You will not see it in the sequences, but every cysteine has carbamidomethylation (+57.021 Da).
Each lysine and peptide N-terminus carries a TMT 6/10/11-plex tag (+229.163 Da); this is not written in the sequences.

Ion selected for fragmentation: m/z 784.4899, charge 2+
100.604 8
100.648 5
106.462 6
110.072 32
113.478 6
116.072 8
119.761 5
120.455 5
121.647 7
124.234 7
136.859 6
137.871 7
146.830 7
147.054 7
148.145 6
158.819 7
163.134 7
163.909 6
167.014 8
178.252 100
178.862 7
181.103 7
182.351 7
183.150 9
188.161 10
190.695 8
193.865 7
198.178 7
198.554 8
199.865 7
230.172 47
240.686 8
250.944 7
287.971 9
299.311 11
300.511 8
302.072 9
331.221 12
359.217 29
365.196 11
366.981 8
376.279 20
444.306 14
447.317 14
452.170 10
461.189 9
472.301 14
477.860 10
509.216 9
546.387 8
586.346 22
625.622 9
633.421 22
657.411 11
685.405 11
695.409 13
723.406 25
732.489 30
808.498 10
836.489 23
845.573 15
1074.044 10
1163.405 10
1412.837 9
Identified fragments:
376.279 y1 +K
447.317 y2 +A
546.387 y3 +V
633.421 y4 +S
732.489 y5 +V
845.573 y6 +L
359.217 b1 +E
472.301 b2 +I
586.346 b3 +N
723.406 b4 +H
836.489 b5 +L
331.221 a1
444.306 a2
695.409 a4
808.498 a5
365.196 int. INH
110.072 immonium H
230.172 tag ion
Assignment: EINHLVSVAK, 99%
Modifications: only the fixed ones
Theoretical neutral mass: 1566.9499 Da
Explained intensity: 45%
Bonds covered: 9 of 9
Protein's organism: Desulfitobacterium hafniense
Measured neutral mass: 1566.965 Da
Residues the ladder does not order: none

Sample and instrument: The sample was sourced from Desulfitobacterium hafniense DCB-2. Sample conditions: strain: DCB-2; material: cells; extract: OFF-Gel peptide fraction; fraction: 09. Protease used: trypsin. Spectra were recorded on Orbitrap Fusion Lumos using HCD fragmentation.